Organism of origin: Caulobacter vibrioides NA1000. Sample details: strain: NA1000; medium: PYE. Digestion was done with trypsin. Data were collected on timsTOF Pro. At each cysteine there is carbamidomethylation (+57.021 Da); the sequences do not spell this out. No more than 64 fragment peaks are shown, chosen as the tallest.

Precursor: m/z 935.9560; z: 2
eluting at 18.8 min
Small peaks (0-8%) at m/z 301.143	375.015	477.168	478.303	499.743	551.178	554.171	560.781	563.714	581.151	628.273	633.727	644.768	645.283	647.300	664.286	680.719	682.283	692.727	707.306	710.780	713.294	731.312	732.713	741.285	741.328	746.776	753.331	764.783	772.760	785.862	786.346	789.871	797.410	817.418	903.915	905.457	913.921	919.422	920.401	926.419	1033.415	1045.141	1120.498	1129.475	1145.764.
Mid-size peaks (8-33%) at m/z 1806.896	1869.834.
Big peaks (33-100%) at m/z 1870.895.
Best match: LRPAGQPELNPSSDM[Oxidation]DK
How sure: low, 60%
Neutral mass: 1869.897 Da
Marked peaks: 1870.895: p